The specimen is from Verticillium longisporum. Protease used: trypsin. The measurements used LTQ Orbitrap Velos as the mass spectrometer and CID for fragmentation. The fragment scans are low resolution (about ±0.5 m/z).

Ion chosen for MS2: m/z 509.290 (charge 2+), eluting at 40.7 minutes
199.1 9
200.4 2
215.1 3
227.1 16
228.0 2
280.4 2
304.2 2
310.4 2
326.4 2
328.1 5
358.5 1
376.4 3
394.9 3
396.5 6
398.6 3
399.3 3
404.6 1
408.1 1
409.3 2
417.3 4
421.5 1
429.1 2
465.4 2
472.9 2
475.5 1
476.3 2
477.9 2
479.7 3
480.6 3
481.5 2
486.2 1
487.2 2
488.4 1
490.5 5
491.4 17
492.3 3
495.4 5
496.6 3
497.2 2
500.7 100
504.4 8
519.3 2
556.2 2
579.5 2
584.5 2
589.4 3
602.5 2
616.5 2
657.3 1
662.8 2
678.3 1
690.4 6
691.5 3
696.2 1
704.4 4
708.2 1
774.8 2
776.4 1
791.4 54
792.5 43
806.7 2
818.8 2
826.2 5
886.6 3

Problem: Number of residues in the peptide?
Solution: Residues: 8.

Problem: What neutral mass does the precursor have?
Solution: M = (m/z − 1.00728) × 2 = 1016.565 Da.

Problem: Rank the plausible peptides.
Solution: IITWSLER (prob. 95%)

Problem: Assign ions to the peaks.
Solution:
417.3  y3
504.4  y4
690.4  y5
791.4  y6
227.1  b2
328.1  b3
399.3  y3-H2O
886.6  y7-H2O
310.4  b3-H2O
199.1  a2
500.7  prec-H2O++
691.5  y5 isotope

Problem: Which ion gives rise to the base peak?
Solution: The peak at m/z 500.7 is the ion prec-H2O++, which here means the whole peptide after loss of water.